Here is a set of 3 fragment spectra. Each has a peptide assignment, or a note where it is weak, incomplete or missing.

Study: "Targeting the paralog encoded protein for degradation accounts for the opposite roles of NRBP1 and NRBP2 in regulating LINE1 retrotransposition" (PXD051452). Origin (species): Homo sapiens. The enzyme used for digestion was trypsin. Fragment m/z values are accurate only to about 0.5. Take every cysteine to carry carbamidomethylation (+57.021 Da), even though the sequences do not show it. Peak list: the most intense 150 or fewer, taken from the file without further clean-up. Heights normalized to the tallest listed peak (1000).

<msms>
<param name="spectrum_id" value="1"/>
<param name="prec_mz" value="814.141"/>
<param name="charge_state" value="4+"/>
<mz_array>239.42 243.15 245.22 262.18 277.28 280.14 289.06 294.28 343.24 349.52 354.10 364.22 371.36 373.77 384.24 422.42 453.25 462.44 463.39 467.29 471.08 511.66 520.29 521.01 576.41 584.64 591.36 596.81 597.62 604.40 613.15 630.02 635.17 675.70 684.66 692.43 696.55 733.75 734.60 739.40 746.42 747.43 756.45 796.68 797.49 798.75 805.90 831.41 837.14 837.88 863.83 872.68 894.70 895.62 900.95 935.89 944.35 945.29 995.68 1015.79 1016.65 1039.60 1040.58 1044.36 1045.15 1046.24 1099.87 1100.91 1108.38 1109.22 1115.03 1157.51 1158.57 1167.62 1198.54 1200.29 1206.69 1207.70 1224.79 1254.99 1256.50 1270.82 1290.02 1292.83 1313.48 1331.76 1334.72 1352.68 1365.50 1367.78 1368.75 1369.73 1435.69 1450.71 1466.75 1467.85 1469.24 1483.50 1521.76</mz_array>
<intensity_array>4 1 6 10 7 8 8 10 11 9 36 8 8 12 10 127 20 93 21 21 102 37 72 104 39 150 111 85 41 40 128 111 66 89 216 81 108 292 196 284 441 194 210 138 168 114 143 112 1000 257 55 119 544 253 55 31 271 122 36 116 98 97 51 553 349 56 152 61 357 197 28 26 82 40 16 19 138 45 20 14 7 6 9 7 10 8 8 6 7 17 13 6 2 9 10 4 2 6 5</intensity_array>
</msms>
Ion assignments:
635.17 y12 2+
692.43 y13 2+
756.45 y15 2+
894.70 y17 2+
596.81 y17 3+
944.35 y18 2+
630.02 y18 3+
1015.79 y19 2+
1044.36 y20 2+
696.55 y20 3+
1108.38 y21 2+
739.40 y21 3+
1157.51 y22 2+
837.14 y24 3+
746.42 b6
422.42 b7 2+
471.08 b8 2+
1039.60 b9
520.29 b9 2+
1167.62 b10
1224.79 b11
613.15 b11 2+
684.66 b12 2+
935.89 b17 2+
584.64 b10 2+ or y5
747.43 b6 isotope
1040.58 b9 isotope
Match: RPQYSNPPVQGE(me)VM(ox)EGADNQGAGEQGRPVR
Reliability: possible, 40%
Close rivals: none close

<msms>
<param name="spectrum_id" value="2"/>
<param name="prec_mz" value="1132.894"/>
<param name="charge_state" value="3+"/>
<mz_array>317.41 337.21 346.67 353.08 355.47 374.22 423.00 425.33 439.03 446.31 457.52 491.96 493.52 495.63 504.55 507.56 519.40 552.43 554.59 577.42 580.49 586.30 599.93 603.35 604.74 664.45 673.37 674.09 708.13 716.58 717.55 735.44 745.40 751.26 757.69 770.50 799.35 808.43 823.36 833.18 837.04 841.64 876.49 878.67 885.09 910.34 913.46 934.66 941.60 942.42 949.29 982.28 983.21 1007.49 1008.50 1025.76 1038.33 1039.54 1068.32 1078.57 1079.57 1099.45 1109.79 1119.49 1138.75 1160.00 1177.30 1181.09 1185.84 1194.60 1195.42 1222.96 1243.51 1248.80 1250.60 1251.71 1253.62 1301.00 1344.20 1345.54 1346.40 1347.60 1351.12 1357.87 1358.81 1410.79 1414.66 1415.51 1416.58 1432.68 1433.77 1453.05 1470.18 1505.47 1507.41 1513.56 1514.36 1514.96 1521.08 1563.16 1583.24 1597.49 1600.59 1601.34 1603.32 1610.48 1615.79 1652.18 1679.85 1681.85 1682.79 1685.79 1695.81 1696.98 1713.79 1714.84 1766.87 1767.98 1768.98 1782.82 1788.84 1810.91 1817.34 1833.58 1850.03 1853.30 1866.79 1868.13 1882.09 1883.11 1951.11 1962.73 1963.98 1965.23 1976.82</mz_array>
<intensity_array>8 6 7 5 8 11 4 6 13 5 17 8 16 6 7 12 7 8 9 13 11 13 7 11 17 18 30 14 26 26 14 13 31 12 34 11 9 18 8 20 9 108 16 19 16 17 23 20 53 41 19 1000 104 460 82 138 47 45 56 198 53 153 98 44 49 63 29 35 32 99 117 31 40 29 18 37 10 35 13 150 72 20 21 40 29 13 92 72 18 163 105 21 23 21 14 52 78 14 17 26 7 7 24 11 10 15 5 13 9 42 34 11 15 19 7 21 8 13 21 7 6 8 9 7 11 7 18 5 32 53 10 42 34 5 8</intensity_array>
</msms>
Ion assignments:
1007.49 y11
1078.57 y12
1345.54 y15
673.37 y15 2+
1513.56 y17
1681.85 y19
841.64 y19 2+
1768.98 y20
1962.73 y22
982.28 y22 2+
1357.87 y29 2+
1099.45 y35 3+
1432.68 b14
1882.09 b19
941.60 b19 2+
1025.76 b21 2+
1109.79 b23 2+
1119.49 b11-H2O
1414.66 b14-H2O
1079.57 y12 isotope
1346.40 y15 isotope
1415.51 b14-H2O isotope
1433.77 b14 isotope
1682.79 y19 isotope
Match: VPGQGLENRGEPPTPPSPAPAPAVAPGGSSESSSGR via the M+2 peak
Reliability: confident, 98%
Close rivals: none close
Protein: Protein capicua homolog (CIC, Q96RK0)
Location: 2187-2222

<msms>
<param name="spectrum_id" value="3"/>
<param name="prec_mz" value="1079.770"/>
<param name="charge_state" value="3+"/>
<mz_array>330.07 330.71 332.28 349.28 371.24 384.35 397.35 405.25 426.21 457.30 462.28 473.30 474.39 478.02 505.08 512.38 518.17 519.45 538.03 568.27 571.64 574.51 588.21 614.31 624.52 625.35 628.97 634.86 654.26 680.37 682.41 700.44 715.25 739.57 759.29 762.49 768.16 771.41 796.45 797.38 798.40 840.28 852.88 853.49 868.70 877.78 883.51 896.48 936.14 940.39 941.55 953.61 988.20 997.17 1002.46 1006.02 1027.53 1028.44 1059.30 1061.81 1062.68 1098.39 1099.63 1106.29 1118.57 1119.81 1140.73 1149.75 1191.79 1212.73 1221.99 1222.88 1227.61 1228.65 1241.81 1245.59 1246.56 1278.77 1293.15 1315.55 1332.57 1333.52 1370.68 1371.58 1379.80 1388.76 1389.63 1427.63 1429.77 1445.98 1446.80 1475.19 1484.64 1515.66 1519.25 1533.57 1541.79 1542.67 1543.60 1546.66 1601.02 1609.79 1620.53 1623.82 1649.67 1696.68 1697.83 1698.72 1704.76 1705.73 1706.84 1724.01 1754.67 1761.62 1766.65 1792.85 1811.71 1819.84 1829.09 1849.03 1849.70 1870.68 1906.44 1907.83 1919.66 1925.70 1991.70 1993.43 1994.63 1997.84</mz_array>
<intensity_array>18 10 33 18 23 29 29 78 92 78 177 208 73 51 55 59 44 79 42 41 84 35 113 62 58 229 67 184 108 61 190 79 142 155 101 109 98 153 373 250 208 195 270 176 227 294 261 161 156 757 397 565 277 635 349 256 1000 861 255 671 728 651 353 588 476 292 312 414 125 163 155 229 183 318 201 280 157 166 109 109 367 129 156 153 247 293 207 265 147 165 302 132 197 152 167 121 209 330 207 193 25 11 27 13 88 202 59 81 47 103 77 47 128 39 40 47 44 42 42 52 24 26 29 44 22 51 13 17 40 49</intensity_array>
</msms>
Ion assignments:
405.25 y5
462.28 y6
625.35 y7
682.41 y8
796.45 y10
883.51 y11
940.39 y12
1027.53 y13
1227.61 y15
1370.68 y16
1427.63 y17
1484.64 y18
1541.79 y19
771.41 y19 2+
1704.76 y20
852.88 y20 2+
896.48 y21 2+
953.61 y23 2+
997.17 y24 2+
1061.81 y25 2+
1118.57 y27 2+
654.26 b9
1002.46 b13
1245.59 b16
1332.57 b17
1446.80 b19
1533.57 b20
1696.68 b21
877.78 b22 2+
1006.02 b25 2+
1106.29 b27 2+
1149.75 b28 2+
1278.77 b32 2+
1388.76 b34 2+
1445.98 b36 2+
1515.66 b20-H2O
1792.85 b23-H2O
1849.70 b24-H2O
1140.73 b28-H2O 2+
1212.73 b30-H2O 2+
1379.80 b34-H2O 2+
512.38 a7
941.55 y12 isotope
1246.56 b16 isotope
1333.52 b17 isotope
1697.83 b21 isotope
Match: GGSGGSHGGGSGFGGESGGSYGGGE(me)EASGSGGGYGGGSGK
Reliability: likely, 75%
Close rivals: GGSGGSHGGGSGFGGESGGSYGGGEE(me)ASGSGGGYGGGSGK, unlikely, 10%
Protein: Keratin, type I cytoskeletal 9 (KRT9, P35527)
Location: 580-619